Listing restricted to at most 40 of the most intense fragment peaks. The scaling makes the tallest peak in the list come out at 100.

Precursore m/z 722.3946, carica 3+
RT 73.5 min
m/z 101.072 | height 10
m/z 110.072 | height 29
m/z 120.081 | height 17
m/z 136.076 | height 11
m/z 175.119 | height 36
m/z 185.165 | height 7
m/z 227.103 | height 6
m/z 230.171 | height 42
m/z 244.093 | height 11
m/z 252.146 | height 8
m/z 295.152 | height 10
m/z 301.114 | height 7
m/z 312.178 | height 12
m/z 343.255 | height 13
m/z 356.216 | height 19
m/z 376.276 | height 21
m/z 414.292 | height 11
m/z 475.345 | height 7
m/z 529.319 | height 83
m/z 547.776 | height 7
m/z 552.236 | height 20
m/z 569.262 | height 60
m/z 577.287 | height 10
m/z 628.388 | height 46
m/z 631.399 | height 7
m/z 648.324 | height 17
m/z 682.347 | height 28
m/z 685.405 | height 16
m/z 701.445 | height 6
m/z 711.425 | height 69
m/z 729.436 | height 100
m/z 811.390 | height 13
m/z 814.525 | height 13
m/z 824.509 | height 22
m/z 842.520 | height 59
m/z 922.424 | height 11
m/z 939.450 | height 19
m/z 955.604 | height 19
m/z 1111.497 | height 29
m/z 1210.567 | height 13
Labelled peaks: 101.072 (imm. Q), 110.072 (imm. H), 175.119 (y1), 230.171 (tag ion), 244.093 (internal-DQ), 295.152 (y2-17), 301.114 (internal-GDQ), 312.178 (y2), 343.255 (b1), 414.292 (b2), 529.319 (b3), 552.236 (y4-17), 569.262 (y4), 628.388 (b4), 682.347 (y5), 701.445 (a5), 711.425 (b5-18), 729.436 (b5), 811.390 (y6), 814.525 (a6), 824.509 (b6-18), 842.520 (b6), 922.424 (y7-17), 939.450 (y7), 955.604 (b7), 1111.497 (y9), 1210.567 (y10)
Best match: (+229.16)-LADVTLLVGDQELPC(+57.02)HR
Probability correct: 99%
Modified residues: a TMT 6/10/11-plex tag on the N-terminus and carbamidomethylation on C15 | Molecular formula: C91[13C]4H158N25[15N]O29S | Monoisotopic mass: 2164.1513 Da | Mass error: +4.9 ppm | Share of listed intensity explained: 84% | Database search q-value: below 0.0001 | Source protein: Kelch-like protein 30 (Klhl30, Q8C3F7) | Measured neutral mass: 2164.162 Da

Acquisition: Taxonomy: Mus musculus. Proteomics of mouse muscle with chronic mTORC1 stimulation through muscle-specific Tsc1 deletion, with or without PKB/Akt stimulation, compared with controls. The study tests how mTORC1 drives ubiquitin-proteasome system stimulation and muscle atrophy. Sample details: material: skeletal muscle. The proteins underwent trypsin digestion. The spectra were recorded on Q Exactive HF.